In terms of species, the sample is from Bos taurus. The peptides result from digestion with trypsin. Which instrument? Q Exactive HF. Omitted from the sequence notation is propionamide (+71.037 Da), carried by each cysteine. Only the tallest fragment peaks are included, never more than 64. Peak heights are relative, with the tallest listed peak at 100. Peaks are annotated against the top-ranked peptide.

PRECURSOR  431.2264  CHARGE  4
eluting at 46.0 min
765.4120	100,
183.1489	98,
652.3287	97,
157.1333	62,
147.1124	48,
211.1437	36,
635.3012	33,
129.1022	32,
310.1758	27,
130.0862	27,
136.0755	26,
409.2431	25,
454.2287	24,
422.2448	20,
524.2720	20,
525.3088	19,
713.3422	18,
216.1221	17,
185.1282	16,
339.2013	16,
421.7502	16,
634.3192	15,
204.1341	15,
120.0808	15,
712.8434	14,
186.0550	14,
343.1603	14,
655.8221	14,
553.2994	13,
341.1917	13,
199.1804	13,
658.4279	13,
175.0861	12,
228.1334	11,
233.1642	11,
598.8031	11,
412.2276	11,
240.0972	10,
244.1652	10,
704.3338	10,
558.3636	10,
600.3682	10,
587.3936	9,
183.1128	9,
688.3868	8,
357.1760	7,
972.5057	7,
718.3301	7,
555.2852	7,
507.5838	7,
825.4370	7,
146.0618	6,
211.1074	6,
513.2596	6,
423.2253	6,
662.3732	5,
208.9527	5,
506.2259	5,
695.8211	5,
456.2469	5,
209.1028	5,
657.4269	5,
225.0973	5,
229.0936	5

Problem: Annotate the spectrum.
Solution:
ion	m/z
y1 +K	147.11
y2 +G	204.13
y3 +H	341.19
y4 +A	412.23
y5 +L	525.31
y6 +H	662.37
y7 +Y	825.44
y8 +F	972.51
y9++ +H	555.29
y10++ +S	598.80
y11++ +N	655.82
y12++ +N	712.84
y13+++ +L	513.26
b2 +AL	185.13
y1-H2O	129.10
y1-NH3	130.09
y12-NH3++	704.33
a2	157.13
imm F	120.08
imm Y	136.08
y12++ isotope	713.34

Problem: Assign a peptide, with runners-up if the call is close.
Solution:
1. ALLNNSHFYHLAHGK - 99%

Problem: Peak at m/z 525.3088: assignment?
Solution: The signal at m/z 525.3088 is annotated y5: the last 5 residues (LAHGK), charge 1+.

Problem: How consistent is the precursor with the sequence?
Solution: From the calculated m/z, 431.2272, an error of -1.9 ppm follows.